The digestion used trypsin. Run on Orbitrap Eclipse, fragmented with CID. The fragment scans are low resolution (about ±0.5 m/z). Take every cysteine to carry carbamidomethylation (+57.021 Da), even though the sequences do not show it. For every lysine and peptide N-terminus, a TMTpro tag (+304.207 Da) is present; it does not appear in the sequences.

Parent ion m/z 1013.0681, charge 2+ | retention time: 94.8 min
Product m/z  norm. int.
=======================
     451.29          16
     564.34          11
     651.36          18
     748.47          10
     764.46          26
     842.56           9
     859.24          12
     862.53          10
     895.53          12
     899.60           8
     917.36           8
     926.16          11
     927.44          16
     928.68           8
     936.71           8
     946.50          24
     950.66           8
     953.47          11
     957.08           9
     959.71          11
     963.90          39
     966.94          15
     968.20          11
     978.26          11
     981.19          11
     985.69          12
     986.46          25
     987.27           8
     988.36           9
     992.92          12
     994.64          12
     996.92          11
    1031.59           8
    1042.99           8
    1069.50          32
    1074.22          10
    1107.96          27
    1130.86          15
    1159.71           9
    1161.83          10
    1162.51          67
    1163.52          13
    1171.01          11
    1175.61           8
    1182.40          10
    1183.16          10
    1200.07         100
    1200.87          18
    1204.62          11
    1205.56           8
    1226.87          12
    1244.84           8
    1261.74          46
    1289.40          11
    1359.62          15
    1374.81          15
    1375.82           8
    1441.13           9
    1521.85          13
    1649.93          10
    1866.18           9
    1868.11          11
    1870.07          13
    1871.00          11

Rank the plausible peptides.
AQFIGPLVFGGMNLTR (secure)

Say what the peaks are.
b3 651.36; y7 748.47; b4 764.46; y8 895.53; y9 994.64; b7 1031.59; b8 1130.86; y11 1204.62; y11 13C 1205.56; y12 1261.74; y13 1374.81; y13 13C 1375.82; y14 1521.85; y15 1649.93